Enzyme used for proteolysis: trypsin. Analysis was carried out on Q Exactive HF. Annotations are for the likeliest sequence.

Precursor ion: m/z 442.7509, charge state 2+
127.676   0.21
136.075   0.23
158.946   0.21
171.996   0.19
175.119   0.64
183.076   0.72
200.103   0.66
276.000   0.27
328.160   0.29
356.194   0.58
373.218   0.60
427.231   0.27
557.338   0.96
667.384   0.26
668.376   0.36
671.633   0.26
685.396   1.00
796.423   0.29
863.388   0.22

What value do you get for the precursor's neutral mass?
With 1.00728 as the proton mass, (m/z − 1.00728) × 2 = 883.487 Da.

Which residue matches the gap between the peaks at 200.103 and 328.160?
It works out to 128.057, which fits glutamine (Q) (residue mass 128.059).

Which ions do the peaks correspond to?
175.119 y1 +R, 373.218 y3 +PT, 557.338 y5 +IA, 685.396 y6 +Q, 200.103 b2 +AQ, 328.160 b3 +Q, 356.194 y3-NH3, 427.231 y4-NH3, 667.384 y6-H2O, 668.376 y6-NH3, 796.423 y7-NH3, 183.076 b2-NH3

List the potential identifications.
{"AQQIAPTR": 0.98}

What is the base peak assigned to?
The signal at m/z 685.396 corresponds to y6, namely the last 6 residues (QIAPTR), charge 1+.

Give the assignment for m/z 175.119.
m/z: 175.119 | Ion: y1 | Description: the last residue (R), charge 1+

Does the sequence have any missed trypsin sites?
Zero missed sites.